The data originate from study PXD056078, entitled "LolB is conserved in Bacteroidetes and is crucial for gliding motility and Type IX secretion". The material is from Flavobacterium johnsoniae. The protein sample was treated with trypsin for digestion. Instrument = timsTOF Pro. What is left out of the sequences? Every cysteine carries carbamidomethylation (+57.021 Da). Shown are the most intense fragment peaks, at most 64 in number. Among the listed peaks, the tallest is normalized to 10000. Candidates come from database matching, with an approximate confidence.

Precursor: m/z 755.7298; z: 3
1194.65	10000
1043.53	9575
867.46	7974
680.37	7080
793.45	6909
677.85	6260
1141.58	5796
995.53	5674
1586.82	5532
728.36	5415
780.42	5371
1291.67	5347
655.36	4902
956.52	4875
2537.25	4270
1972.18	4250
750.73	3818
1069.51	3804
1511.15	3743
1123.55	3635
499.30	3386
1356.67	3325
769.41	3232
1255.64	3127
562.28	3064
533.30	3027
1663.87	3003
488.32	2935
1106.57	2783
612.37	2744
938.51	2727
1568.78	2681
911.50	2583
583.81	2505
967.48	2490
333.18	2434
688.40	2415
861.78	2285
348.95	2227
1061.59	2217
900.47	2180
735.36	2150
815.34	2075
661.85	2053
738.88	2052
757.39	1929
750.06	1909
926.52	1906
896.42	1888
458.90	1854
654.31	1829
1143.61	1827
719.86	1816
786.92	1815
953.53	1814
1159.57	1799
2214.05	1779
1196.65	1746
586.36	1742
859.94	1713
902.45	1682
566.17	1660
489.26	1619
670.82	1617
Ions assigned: 333.18 -> y3 +ADK, 533.30 -> y5 +LS, 680.37 -> y6 +F, 793.45 -> y7 +L, 956.52 -> y8 +Y, 1043.53 -> y9 +S, 677.85 -> y12 2+ +PDV, 612.37 -> b5, 911.50 -> b8 +ANN, 655.36 -> b12 2+, 938.51 -> y8-H2O, 780.42 -> b7-NH3, 1106.57 -> b10-NH3, 1291.67 -> b12-H2O, 728.36 -> b13-NH3 2+, 1568.78 -> b14-NH3, 750.06 -> parent-NH3 3+
Possible sequences:
1) LKELQANNPDVSYLFLSADK [0.90]
Mods: none
Elemental formula: C102H161N25O33
Error: -0.6 ppm
Bond coverage: 8 of 19
Precursor neutral mass: 2264.168 Da
Order not shown by the fragments: L1-Q5, A6-N8, P9-V11, L16-S17, A18-K20